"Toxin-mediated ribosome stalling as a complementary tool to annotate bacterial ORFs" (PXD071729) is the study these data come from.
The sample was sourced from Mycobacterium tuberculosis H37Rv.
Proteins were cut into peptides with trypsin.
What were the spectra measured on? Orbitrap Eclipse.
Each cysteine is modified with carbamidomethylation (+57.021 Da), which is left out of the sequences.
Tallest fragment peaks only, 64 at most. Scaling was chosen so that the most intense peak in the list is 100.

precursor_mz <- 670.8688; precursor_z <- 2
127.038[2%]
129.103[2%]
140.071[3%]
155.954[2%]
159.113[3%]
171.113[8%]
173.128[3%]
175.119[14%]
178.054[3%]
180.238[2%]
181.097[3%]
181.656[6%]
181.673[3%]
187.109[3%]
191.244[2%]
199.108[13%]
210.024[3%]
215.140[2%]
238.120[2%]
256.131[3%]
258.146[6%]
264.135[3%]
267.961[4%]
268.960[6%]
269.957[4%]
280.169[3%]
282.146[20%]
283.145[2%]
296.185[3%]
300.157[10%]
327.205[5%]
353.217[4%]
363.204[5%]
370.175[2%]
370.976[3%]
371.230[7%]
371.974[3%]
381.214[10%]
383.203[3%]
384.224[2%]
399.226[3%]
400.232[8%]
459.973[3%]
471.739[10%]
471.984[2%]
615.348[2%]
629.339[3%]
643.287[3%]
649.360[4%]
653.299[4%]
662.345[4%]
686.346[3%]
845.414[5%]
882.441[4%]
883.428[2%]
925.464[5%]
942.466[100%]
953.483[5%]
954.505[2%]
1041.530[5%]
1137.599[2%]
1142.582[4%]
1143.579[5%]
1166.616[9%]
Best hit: SVALAGRPTTPDR, probability 90%
Mods: none; Molecular formula: C56H97N19O19; Monoisotopic mass: 1339.7208 Da; Precursor error: +1.7 ppm; Explained intensity: 17%; Cleavages seen: 5 of 12; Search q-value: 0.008; Protein: L-lysine-epsilon aminotransferase (lat, P9WQ77); Measured neutral mass: 1339.723 Da; Order taken from the database: S1-V2, A5-R7, P8-D12
Annotated peaks:
159.113	a2
175.119	y1
187.109	b2
258.146	b3
353.217	b4-H2O
370.175	y3-NH3
371.230	b4
686.346	y6
882.441	y8-NH3
953.483	y9-NH3
1137.599	y11-NH3
1166.616	b12